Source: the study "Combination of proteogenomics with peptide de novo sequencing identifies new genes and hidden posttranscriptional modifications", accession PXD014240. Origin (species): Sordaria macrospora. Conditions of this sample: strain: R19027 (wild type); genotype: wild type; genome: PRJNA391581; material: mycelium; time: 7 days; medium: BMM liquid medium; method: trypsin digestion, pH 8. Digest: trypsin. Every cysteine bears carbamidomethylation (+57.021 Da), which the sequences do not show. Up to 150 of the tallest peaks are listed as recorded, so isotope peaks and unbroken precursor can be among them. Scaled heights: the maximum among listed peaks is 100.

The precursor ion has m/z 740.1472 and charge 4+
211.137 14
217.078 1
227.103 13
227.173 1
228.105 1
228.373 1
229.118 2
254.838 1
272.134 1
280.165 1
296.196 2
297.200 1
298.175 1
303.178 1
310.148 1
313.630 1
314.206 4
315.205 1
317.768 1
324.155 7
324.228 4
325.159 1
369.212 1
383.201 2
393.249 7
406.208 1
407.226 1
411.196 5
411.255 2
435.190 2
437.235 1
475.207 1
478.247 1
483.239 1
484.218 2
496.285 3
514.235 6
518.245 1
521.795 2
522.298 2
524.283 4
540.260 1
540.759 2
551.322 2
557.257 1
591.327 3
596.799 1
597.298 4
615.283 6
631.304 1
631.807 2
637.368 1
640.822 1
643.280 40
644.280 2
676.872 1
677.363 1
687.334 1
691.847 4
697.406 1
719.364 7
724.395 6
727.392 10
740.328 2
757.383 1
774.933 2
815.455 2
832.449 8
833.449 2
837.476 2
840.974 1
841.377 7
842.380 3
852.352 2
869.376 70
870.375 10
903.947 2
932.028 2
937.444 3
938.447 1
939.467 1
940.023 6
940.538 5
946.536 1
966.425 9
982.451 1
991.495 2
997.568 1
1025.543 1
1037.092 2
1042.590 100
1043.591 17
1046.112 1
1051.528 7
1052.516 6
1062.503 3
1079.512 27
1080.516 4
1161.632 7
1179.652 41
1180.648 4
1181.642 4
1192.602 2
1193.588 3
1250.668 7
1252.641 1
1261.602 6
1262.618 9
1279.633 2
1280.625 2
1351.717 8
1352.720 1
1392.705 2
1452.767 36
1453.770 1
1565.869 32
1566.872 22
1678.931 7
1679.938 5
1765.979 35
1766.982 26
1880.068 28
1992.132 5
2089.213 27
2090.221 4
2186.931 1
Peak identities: y2 (303.178), y6 (719.364), y7 (832.449), y9 (1042.590), y9 2+ (521.795), y10 (1179.652), y11 (1250.668), y12 (1351.717), y13 (1452.767), y14 (1565.869), y15 (1678.931), y16 (1765.979), y17 2+ (940.023), y18 (1992.132), y19 (2089.213), y22 3+ (815.455), b2 (272.134), b4 (514.235), b5 (643.280), b7 (869.376), b7 2+ (435.190), b8 (966.425), b9 (1079.512), b9 2+ (540.260), b10 (1192.602), b10 2+ (596.799), b11 (1279.633), b12 (1392.705), y9-NH3 (1025.543), y10-H2O (1161.632), y14-NH3 2+ (774.933), b5-NH3 2+ (313.630), b7-NH3 (852.352), b8-NH3 2+ (475.207), b9-NH3 (1062.503), b11-H2O (1261.602), b11-NH3 (1262.618), b11-H2O 2+ (631.304), b11-NH3 2+ (631.807), a5 (615.283), a7 (841.377), internal EP (227.103), internal LL (227.173), internal LLS-H2O (296.196), internal TAH (310.148), internal LLS (314.206), internal PEP (324.155), internal PLL (324.228), internal TTAH (411.196), internal PEPL (437.235), internal EP isotope (228.105), internal PEP isotope (325.159), b5 isotope (644.280), y7 isotope (833.449), a7 isotope (842.380), b7 isotope (870.375), y9 isotope (1043.591), b9 isotope (1080.516), y10 isotope (1180.648), y10 2nd isotope (1181.642), y12 isotope (1352.720), y13 isotope (1453.770), y14 isotope (1566.872), y15 isotope (1679.938), y16 isotope (1766.982), y19 isotope (2090.221)
First choice: DRNQEPEPLLSLITTAHPIIESTVQR
Chance of being right: 0.99
Calculated mass: 2956.5618 Da; Explained intensity: 81%; Backbone bonds with an ion: 17 of 25; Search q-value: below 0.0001; From protein: Opi1-domain-containing protein (SMACR_05057, A0A8S8ZTU7); Location: 265-290; Species: Sordaria macrospora; Precursor neutral mass: 2956.560 Da